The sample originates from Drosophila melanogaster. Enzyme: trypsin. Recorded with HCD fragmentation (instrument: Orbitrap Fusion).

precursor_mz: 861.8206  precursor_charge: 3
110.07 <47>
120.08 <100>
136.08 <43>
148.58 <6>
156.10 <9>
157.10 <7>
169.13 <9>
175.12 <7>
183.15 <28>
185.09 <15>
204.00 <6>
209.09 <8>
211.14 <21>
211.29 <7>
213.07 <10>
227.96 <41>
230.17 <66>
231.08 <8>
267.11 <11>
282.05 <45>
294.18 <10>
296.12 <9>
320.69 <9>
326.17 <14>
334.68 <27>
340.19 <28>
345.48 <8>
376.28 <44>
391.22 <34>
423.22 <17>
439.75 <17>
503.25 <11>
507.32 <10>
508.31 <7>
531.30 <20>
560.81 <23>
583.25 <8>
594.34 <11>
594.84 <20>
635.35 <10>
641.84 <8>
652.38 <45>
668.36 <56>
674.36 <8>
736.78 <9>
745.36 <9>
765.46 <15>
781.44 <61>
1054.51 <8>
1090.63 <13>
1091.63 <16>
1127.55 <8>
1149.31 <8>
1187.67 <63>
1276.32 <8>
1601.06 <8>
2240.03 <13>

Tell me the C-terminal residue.
R = arginine.

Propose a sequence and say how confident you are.
#1 (tmt)-DVSHLPLEYLPPVELPPVPSR: 0.99

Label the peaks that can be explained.
tag ion (230.17); y11 (1187.67); b5 (781.44); b4 (668.36); immonium H (110.07); y6 (652.38); immonium Y (136.08); b5++ (391.22); int LP-CO (183.15); int PLE (340.19); b4++ (334.68); b8++ (560.81); int LP (211.14); b3 (531.30); b6++ (439.75); int PPVE (423.22); y10 13C (1091.63); int PS (185.09); y7 (765.46); int PVE (326.17); y10 (1090.63); int PLEY (503.25); y11++ (594.34); y6-NH3 (635.35); int PPV (294.18); int PS-CO (157.10); y1 (175.12)

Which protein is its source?
RE50345p (CG13033, Q8SXH4), residues 26 to 46; number of other genes with the same peptide: 1.

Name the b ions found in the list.
b3, b4, b5, b6 and b8.

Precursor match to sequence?
By calculation the m/z is 861.8176, which means an error of +3.4 ppm.